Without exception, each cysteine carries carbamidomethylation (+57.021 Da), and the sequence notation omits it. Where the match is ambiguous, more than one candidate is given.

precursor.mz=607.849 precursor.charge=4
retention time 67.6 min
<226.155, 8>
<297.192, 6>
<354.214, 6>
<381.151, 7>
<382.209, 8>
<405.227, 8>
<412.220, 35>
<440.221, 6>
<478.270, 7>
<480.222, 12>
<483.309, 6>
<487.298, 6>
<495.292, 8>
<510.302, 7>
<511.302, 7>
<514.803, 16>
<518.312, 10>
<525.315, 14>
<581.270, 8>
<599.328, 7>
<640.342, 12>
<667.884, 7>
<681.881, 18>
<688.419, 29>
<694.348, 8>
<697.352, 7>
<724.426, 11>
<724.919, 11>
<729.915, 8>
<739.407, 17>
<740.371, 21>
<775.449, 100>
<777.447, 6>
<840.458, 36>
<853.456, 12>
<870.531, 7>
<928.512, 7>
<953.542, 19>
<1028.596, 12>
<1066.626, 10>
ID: FIIHNDIKPGNLLITVDHQLK
Match confidence: near certain, 99%
Mods: none
Theoretical neutral mass: 2427.3638 Da
Assigned peaks:
226.155: int. KP
381.151: int. DHQ
382.209: int. PGNL
412.220: y7-17(2+)
480.222: int. IHND
483.309: a4
495.292: int. PGNLL
511.302: b4
525.315: y4
640.342: y5
681.881: b12(2+)
729.915: b13-17(2+)
739.407: y6
740.371: b6
840.458: y7
853.456: b7
953.542: y8
1066.626: y9

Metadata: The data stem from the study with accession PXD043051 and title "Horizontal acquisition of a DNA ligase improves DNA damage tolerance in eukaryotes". The sample was taken from Adineta vaga. Sample details: material: whole animal soluble protein extract. Cleavage enzyme: trypsin. Instrument = timsTOF Pro.